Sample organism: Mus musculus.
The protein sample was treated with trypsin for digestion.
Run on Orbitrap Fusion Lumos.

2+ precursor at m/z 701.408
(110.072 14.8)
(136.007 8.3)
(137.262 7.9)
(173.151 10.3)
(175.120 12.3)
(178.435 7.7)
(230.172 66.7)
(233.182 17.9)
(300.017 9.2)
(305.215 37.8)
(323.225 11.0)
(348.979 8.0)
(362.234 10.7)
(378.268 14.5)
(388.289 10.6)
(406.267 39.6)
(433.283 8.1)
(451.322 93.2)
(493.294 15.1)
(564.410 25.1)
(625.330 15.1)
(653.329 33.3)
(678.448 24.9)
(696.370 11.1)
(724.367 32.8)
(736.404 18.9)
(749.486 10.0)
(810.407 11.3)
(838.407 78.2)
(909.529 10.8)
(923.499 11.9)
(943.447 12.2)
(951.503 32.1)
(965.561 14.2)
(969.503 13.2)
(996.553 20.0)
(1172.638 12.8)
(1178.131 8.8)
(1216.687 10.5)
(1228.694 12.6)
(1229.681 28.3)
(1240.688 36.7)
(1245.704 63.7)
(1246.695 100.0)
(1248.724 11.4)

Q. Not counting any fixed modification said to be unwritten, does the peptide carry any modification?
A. Yes, a TMTpro tag on the N-terminus, carbamidomethylation on C3 and a TMTpro tag on K7.

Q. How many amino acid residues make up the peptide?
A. It has 7 residues.

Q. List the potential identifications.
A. (tmtpro)-TSC(cam)ANLK(tmtpro)
Estimated probability: 0.99
Competing matches: none

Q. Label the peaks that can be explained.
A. y1 +K(tmtpro) (451.322); y2 +L (564.410); y3 +N (678.448); y4 +A (749.486); y5 +C(cam) (909.529); y6 +S (996.553); b1 +(tmtpro)-T (406.267); b2 +S (493.294); b3 +C(cam) (653.329); b4 +A (724.367); b5 +N (838.407); b6 +L (951.503); a1 (378.268); a3 (625.330); a4 (696.370); a6 (923.499); cleaved tag (305.215)

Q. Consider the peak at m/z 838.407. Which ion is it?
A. The ion at m/z 838.407 is b5, corresponding to the first 5 residues (TSCAN), charge 1+.

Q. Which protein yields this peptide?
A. Rap guanine nucleotide exchange factor 2 (Rapgef2, Q8CHG7), residues 752 to 758.

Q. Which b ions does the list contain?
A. b1, b2, b3, b4, b5 and b6.